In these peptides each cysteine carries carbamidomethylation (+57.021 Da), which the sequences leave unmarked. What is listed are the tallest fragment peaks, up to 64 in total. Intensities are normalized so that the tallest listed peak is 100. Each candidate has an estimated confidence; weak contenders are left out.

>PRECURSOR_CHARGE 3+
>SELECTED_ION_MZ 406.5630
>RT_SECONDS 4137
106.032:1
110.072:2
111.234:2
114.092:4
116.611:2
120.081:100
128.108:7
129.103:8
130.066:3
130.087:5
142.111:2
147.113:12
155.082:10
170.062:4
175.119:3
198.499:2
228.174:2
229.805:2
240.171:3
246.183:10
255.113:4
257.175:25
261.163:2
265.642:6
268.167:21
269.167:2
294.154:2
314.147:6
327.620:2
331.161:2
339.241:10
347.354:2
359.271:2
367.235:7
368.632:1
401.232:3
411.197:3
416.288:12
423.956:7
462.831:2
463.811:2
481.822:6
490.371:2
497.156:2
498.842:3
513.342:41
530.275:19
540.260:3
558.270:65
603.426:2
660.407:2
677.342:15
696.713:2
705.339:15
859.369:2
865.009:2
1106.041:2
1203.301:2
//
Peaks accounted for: [(120.081, "imm F"), (129.103, "y1-H2O"), (130.087, "y1-NH3"), (147.113, "y1"), (155.082, "PG internal"), (228.174, "y2-H2O"), (246.183, "y2"), (257.175, "y5++"), (268.167, "PGL internal"), (314.147, "b2"), (359.271, "y3"), (367.235, "PGLV internal"), (401.232, "RPF internal"), (411.197, "b3"), (416.288, "y4"), (513.342, "y5"), (530.275, "a4"), (540.260, "b4-H2O"), (558.270, "b4"), (660.407, "y6"), (677.342, "a5"), (705.339, "b5")]
Interpretation: (ac)-DRPFFPGLVK (confidence 0.99)
Mods: acetylation on the N-terminus | Formula: C59H88N14O14 | Cleavages seen: 8 of 9 | Measured neutral mass: 1216.667 Da

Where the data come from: The biological source of the sample is Homo sapiens. Proteins were subjected to digestion with trypsin. Peptides were fragmented with HCD.